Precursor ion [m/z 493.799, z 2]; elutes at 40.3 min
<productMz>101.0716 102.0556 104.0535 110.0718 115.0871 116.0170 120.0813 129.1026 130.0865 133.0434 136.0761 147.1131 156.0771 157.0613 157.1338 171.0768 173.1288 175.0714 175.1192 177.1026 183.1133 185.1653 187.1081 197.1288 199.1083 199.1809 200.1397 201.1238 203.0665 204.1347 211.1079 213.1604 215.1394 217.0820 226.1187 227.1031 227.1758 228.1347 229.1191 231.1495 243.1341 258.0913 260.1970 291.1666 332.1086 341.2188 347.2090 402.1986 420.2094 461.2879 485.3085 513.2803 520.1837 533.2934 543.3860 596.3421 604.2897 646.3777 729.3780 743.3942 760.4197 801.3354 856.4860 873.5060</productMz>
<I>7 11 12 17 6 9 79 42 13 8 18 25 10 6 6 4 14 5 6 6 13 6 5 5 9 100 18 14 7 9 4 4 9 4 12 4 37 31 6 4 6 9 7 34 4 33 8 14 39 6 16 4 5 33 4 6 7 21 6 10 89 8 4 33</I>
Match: ILNLIESGK (0.99)
PTMs: none; Matched intensity: 60%; Bond coverage: 8 of 8; Observed mass: 985.583 Da; Residues whose order the peaks leave open: none
Labelled peaks:
  102.0556 imm(E)
  129.1026 y1-H2O
  130.0865 y1-NH3
  147.1131 y1
  187.1081 y2-NH3
  199.1809 a2
  204.1347 y2
  215.1394 int IE-CO
  217.0820 int ES
  227.1758 b2
  228.1347 int LN
  243.1341 int IE
  291.1666 y3
  341.2188 b3
  402.1986 y4-H2O
  420.2094 y4
  533.2934 y5
  646.3777 y6
  743.3942 y7-NH3
  760.4197 y7
  856.4860 y8-NH3
  873.5060 y8
Likely interfering peptide: KAFPC[Carbamidomethyl]FDEPQLK, charge 3, m/z 493.92; its peaks: b2 200.1397, y2 260.1970, b3 347.2090, y4 485.3085, b5 604.2897, y6 729.3780

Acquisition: This sample is of Actinia fragacea origin. Enzymatic digestion was performed using trypsin. Spectra were recorded on Q Exactive HF using HCD fragmentation.